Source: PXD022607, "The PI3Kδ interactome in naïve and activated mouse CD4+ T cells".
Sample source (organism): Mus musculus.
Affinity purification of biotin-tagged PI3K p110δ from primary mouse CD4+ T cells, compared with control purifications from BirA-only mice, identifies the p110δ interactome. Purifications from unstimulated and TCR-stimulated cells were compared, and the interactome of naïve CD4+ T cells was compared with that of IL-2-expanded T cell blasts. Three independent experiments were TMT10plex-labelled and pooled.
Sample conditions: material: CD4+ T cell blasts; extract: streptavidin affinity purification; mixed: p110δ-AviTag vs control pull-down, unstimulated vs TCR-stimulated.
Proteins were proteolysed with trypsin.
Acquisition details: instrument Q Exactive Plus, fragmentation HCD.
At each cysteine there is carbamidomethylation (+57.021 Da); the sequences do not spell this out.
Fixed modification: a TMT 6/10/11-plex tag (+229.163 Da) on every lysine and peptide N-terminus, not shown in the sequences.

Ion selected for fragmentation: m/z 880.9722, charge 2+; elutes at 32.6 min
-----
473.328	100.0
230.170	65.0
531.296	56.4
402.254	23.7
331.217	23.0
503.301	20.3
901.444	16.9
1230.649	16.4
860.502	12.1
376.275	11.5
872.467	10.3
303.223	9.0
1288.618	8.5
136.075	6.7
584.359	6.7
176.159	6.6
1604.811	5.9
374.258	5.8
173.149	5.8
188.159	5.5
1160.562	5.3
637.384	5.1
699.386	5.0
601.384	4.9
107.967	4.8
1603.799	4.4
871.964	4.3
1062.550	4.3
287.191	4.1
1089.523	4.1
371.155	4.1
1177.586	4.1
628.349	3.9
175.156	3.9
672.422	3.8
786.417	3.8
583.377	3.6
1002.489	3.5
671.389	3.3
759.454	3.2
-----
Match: TAEPASDTSAQPK (confidence 0.99)
PTMs: only the fixed ones
Monoisotopic mass: 1759.9358 Da
Error: -3.4 ppm
Share of listed intensity explained: 88%
Bond coverage: 12 of 12
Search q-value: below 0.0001
Order taken from the database: none
Interpreted peaks: 230.170 -> whole tag, 303.223 -> a1, 331.217 -> b1, 371.155 -> internal PASD, 374.258 -> a2, 376.275 -> y1, 402.254 -> b2, 473.328 -> y2, 503.301 -> a3, 531.296 -> b3, 583.377 -> y3-H2O, 584.359 -> y3-NH3, 601.384 -> y3, 628.349 -> b4, 671.389 -> a5, 672.422 -> y4, 699.386 -> b5, 759.454 -> y5, 786.417 -> b6, 860.502 -> y6, 871.964 -> p-H2O 2+, 872.467 -> p-NH3 2+, 901.444 -> b7, 1002.489 -> b8, 1089.523 -> b9, 1160.562 -> b10, 1230.649 -> y10, 1288.618 -> b11